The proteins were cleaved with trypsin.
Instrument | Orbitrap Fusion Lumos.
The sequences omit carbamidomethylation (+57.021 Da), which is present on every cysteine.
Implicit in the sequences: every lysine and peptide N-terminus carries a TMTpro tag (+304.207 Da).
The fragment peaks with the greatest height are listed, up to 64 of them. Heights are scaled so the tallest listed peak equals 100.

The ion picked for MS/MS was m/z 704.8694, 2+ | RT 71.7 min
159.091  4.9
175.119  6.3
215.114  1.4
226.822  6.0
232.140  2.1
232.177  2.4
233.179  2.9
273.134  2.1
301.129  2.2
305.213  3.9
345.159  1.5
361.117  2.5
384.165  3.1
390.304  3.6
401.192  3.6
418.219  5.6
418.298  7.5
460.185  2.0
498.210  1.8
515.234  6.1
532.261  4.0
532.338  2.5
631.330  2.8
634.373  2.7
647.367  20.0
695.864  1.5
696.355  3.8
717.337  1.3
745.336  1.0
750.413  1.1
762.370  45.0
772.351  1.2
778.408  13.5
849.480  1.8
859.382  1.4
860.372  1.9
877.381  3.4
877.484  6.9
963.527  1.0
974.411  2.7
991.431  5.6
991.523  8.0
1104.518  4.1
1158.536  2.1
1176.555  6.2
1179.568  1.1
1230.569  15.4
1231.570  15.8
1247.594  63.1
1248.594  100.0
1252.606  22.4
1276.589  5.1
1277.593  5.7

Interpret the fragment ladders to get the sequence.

Taking the precursor at m/z 704.8694 with its charge of 2+, we get a neutral mass of 1407.724 Da.

y ions: C-terminus first, starting mass water plus a proton (19.018):
y1 175.119: +156.101 = R
y2 232.140: +57.021 = G
y3 418.219: +186.079 = W
y4 532.261: +114.042 = N
y5 631.330: +99.069 = V
y6 762.370: +131.040 = M
y8 991.431: +229.061 = a gap (could be D + N, in either order)
Interval from the last y ion to the full peptide (MH+): 417.30 = L/I with the terminal +304.21

Take a proton (1.007) as the start and read the b series from the N-terminus:
b1 418.298: +417.291 = L/I with the terminal +304.21
b2 532.338: +114.040 = N
b3 647.367: +115.029 = D
b4 778.408: +131.041 = M
b6 991.523: +213.115 = a gap (could be G + R, or N + V, in either order)
Last b ion to whole peptide (MH+, less water): 399.20 = an unassigned stretch

The peptide assignment is LNDMVNWGR, for which the calculated mass is 1407.725 Da. The ladders do not distinguish L from I.

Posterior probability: 0.99
Peak assignments:
mz,ion
159.091,immonium W
175.119,y1
215.114,y2-NH3
232.140,y2
305.213,intact tag
345.159,int MVN
361.117,int NDM
390.304,a1
401.192,y3-NH3
418.219,y3
418.298,b1
460.185,int NDMV
515.234,y4-NH3
532.261,y4
532.338,b2
631.330,y5
647.367,b3
695.864,precursor-H2O++
696.355,precursor-NH3++
750.413,a4
762.370,y6
778.408,b4
859.382,y7-H2O
860.372,y7-NH3
963.527,a6
974.411,y8-NH3
991.431,y8
991.523,b6